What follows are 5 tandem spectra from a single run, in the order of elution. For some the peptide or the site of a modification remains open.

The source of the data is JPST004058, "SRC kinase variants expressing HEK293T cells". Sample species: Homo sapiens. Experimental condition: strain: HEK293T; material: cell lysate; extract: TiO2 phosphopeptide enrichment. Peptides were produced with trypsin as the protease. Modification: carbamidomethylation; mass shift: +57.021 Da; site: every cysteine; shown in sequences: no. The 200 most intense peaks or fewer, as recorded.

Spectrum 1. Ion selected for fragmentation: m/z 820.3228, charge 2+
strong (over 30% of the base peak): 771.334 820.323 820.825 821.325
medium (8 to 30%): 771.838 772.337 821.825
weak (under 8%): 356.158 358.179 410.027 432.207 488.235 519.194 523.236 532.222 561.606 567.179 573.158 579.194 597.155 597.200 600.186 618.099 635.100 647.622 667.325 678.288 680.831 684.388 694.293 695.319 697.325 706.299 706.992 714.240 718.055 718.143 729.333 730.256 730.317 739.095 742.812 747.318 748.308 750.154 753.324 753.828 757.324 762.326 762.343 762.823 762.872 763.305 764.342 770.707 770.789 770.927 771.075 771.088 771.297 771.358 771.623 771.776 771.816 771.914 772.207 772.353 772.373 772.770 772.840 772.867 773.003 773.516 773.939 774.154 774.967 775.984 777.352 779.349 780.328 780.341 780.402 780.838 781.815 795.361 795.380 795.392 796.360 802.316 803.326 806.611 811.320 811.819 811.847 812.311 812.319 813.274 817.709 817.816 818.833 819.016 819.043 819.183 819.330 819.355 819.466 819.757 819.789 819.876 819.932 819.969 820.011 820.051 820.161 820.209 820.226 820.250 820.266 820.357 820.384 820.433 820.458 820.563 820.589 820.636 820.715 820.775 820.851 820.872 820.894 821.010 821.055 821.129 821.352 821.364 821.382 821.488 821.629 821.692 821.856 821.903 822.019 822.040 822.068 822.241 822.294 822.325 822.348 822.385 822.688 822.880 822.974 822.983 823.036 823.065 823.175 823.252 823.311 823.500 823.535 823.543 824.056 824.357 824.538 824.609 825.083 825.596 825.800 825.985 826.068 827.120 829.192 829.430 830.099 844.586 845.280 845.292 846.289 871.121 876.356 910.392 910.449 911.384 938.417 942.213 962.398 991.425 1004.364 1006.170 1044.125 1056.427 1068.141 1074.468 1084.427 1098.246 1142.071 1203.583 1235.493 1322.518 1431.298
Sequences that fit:
- GGS(+79.97)REYDTGGGSSSSR	40%
- GGSREY(+79.97)DTGGGSSSSR	15%
- something else	45%
Same sequence; the site is what is uncertain.
Observed mass: 1638.631 Da
Fragment assignments (first sequence): [(730.256, "b6"), (742.812, "y15-H3PO4++"), (747.318, "b7-H3PO4"), (763.305, "y14++"), (771.334, "precursor-H3PO4++"), (777.352, "y9-H2O"), (795.361, "y9"), (796.360, "y9 isotope"), (811.320, "precursor-H2O++"), (811.819, "precursor-NH3++"), (812.319, "precursor-NH3++ isotope"), (820.323, "precursor++"), (845.280, "b7"), (846.289, "b7 isotope"), (910.392, "y10"), (962.398, "b10-H3PO4"), (1056.427, "y11-NH3")]

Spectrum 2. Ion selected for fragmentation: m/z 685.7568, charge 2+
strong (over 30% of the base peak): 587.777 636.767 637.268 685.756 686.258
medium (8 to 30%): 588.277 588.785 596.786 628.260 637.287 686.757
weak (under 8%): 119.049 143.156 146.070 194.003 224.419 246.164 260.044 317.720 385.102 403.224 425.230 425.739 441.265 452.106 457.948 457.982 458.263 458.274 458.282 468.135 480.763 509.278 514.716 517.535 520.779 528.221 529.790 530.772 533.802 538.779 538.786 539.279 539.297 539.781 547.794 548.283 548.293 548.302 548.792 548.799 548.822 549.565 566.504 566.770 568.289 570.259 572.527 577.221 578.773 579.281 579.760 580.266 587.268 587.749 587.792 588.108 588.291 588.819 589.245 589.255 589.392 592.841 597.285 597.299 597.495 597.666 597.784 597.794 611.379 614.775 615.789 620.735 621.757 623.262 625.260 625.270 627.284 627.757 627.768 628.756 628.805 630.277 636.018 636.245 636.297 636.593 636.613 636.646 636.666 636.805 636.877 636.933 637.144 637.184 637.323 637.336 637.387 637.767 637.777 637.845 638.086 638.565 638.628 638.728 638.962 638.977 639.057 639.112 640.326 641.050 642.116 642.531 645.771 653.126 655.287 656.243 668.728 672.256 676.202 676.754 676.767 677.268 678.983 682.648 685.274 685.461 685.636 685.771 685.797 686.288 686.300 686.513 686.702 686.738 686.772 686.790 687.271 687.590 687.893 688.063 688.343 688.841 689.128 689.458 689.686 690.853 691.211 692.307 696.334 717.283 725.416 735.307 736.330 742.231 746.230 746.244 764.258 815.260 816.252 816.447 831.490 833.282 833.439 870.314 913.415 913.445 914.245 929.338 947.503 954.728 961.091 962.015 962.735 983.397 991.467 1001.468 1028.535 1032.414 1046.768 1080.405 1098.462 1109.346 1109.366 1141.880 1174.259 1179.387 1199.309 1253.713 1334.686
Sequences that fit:
- GRSY(+79.97)DSSM(+15.99)ESR	45%
- GRSYDS(+79.97)SM(+15.99)ESR	30%
- GRS(+79.97)YDSSM(+15.99)ESR	10%
- something else	15%
Same sequence; the site is what is uncertain.
Observed mass: 1369.499 Da
Fragment assignments (first sequence): [(625.270, "y5"), (636.767, "precursor-H3PO4++"), (676.754, "precursor-H2O++"), (685.756, "precursor++"), (686.258, "precursor++ isotope"), (746.244, "b6"), (815.260, "b7-H2O"), (816.252, "b7-NH3"), (833.282, "b7"), (1109.366, "b9"), (1179.387, "b10-NH3")]

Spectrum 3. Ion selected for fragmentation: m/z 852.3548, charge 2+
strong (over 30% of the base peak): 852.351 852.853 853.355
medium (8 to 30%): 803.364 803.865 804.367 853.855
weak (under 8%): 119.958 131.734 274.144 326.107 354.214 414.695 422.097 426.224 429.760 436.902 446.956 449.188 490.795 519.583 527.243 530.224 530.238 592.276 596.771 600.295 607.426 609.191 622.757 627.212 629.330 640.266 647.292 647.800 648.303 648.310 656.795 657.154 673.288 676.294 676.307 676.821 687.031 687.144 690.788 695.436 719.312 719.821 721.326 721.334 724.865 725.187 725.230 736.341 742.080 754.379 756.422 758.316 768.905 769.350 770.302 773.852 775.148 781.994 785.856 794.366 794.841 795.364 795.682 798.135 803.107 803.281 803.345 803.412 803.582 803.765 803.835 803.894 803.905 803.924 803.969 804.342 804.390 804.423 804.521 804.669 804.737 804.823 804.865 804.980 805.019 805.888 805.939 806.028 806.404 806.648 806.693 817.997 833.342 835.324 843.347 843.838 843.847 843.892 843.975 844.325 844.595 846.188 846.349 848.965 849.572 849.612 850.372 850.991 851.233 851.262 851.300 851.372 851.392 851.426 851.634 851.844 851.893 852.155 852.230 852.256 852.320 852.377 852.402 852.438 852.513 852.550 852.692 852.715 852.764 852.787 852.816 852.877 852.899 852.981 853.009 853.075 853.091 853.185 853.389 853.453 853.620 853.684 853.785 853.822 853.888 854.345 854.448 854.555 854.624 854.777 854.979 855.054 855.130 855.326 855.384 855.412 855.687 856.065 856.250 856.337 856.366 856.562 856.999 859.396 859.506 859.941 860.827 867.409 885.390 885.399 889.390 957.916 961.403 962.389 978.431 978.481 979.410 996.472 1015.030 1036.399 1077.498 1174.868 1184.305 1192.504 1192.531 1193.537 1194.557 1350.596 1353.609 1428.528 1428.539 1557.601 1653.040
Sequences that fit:
- S(+79.97)VSGTDVQEECREK	99%
Molecular formula: C63H107N20O31PS
Mass error: +4.8 ppm
Explained intensity: 35%
Cleavages seen: 11 of 13
Observed mass: 1702.695 Da
Fragment assignments: [(326.107, "a3"), (530.238, "y8-H2O++"), (592.276, "y4"), (596.771, "y9++"), (609.191, "b6-H2O"), (627.212, "b6"), (647.292, "y10++"), (647.800, "y10++ isotope"), (648.303, "y10++ 2nd isotope"), (719.312, "y12++"), (721.326, "y5"), (770.302, "b13-H2O++"), (803.364, "precursor-H3PO4++"), (833.342, "y6-NH3"), (843.347, "precursor-H2O++"), (843.838, "precursor-NH3++"), (843.847, "precursor-H2O++ isotope"), (850.372, "y6"), (852.351, "precursor++"), (854.345, "b8"), (885.399, "b9-H3PO4"), (961.403, "y7-NH3"), (978.431, "y7"), (1077.498, "y8"), (1192.531, "y9"), (1193.537, "y9 isotope"), (1350.596, "y11"), (1428.539, "b12"), (1557.601, "b13")]

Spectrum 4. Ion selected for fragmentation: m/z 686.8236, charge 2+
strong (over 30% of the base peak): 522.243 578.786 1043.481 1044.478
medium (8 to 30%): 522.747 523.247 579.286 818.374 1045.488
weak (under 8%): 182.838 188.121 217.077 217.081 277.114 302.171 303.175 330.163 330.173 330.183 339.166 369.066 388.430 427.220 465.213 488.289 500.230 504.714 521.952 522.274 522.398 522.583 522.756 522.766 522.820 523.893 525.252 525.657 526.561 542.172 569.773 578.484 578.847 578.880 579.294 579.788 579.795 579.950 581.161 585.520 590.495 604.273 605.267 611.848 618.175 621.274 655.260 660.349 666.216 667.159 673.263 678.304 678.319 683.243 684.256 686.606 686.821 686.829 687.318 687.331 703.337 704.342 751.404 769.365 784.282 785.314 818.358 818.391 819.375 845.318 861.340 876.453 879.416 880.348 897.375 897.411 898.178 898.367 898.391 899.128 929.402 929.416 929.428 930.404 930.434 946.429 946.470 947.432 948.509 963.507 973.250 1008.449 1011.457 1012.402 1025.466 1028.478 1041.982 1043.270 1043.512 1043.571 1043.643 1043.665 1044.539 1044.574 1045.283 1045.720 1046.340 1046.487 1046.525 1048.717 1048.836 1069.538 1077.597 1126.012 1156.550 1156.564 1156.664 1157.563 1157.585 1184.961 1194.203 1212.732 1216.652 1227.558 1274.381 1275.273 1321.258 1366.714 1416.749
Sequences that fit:
- SELPQDVY(+79.97)TIK	99%
Molecular formula: C58H94N13O23P
Mass error: +0.2 ppm
Explained intensity: 52%
Cleavages seen: 7 of 10
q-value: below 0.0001
Observed mass: 1371.633 Da
Fragment assignments: [(217.081, "b2"), (302.171, "a3"), (330.163, "b3"), (427.220, "b4"), (522.243, "y8++"), (578.786, "y9++"), (579.286, "y9++ isotope"), (579.788, "y9++ 2nd isotope"), (604.273, "y4"), (678.304, "precursor-NH3++"), (683.243, "int PQDVY(+79.97)"), (686.821, "precursor++"), (687.318, "precursor++ isotope"), (703.337, "y5"), (769.365, "b7"), (818.374, "y6"), (819.375, "y6 isotope"), (929.402, "y7-NH3"), (930.404, "y7-NH3 isotope"), (946.429, "y7"), (947.432, "y7 isotope"), (1012.402, "b8"), (1025.466, "y8-H2O"), (1043.481, "y8"), (1156.564, "y9"), (1157.563, "y9 isotope")]

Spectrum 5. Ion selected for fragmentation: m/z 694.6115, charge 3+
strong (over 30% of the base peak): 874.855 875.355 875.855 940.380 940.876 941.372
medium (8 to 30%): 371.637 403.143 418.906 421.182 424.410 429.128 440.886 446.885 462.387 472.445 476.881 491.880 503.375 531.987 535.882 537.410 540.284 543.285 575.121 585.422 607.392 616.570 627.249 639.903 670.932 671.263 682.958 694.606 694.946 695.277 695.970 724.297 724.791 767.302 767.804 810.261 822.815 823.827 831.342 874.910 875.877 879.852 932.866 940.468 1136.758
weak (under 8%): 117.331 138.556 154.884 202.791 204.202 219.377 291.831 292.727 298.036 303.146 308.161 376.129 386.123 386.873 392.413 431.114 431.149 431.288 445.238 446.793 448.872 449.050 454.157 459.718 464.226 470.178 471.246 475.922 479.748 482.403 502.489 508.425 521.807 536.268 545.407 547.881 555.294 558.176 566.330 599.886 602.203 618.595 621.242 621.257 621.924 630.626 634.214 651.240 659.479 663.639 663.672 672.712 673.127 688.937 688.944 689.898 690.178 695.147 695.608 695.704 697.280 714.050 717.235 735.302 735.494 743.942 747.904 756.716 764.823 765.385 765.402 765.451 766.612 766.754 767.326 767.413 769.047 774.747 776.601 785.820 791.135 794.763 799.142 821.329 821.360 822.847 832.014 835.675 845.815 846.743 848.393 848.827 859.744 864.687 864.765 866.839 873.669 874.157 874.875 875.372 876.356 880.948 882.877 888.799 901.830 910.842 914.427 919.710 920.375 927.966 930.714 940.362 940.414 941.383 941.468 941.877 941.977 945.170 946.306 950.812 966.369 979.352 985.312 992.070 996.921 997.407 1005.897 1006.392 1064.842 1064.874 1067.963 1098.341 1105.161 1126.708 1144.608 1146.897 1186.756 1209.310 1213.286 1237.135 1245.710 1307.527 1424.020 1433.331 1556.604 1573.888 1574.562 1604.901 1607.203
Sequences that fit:
- AMMSQSGHEY(+79.97)DPINYMK	80%
- AMMSQSGHEYDPINY(+79.97)MK	5%
Same sequence; the site is what is uncertain.
Observed mass: 2080.813 Da
Fragment assignments (first sequence): [(670.932, "y16+++"), (671.263, "y16+++ isotope"), (688.937, "precursor-NH3+++"), (765.402, "y6"), (831.342, "y13++"), (874.855, "y14++"), (875.355, "y14++ isotope"), (875.855, "y14++ 2nd isotope"), (876.356, "y14++ 3rd isotope"), (940.380, "y15++"), (940.876, "y15++ isotope"), (941.372, "y15++ 2nd isotope"), (941.383, "y15++ 2nd isotope"), (941.877, "y15++ 3rd isotope"), (1005.897, "y16++"), (1006.392, "y16++ isotope")]